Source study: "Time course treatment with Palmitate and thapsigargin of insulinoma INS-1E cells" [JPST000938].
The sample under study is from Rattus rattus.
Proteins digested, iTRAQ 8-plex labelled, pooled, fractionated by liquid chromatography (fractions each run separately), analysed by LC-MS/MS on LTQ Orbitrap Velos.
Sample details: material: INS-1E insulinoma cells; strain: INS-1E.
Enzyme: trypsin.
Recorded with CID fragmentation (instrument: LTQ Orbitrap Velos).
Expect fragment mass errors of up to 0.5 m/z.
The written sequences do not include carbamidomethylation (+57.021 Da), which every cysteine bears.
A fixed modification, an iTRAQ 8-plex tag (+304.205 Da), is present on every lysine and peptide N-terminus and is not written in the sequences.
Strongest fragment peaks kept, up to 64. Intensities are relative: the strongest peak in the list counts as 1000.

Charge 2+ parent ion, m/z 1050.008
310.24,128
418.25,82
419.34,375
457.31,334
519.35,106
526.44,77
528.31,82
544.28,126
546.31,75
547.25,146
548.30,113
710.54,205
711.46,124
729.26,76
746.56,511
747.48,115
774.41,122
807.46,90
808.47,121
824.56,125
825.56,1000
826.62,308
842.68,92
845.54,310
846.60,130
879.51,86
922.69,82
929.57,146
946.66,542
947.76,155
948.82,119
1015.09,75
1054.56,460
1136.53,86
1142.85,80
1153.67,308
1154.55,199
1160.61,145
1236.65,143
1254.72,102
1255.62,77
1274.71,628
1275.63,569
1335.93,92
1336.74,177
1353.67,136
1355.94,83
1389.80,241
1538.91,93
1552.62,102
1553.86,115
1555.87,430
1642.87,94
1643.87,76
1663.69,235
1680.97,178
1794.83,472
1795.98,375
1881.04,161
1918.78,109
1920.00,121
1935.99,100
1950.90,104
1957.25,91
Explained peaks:
b1	419.34
y4	457.31
a2	519.35
y5-H2O	526.44
y5	544.28
b3	710.54
b3 isotope	711.46
y6-NH3	729.26
y6	746.56
y6 isotope	747.48
b4-H2O	807.46
b4-NH3	808.47
b4	825.56
b4 isotope	826.62
y7	845.54
y7 isotope	846.60
y8-NH3	929.57
y8	946.66
y8 isotope	947.76
b6	1054.56
b7	1153.67
b7 isotope	1154.55
y10	1160.61
b8-H2O	1236.65
b8	1254.72
b8 isotope	1255.62
y11	1274.71
y11 isotope	1275.63
b9-NH3	1336.74
b9	1353.67
y12	1389.80
b10-NH3	1538.91
b10	1555.87
b11	1642.87
b11 isotope	1643.87
y14	1680.97
Top hit: NQYDNDVTVW(ox)SPQGR
ID confidence: good
Modifications: oxidation on W10 | Elemental formula: C83[13C]7H135N26[15N]O31 | Calculated mass: 2098.0023 Da | Intensity explained: 71% | Backbone bonds with an ion: 10 of 14 | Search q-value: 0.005 | From protein: Proteasome subunit alpha type-1 (Psma1, P18420) | Location: 4-18 | Neutral mass: 2098.001 Da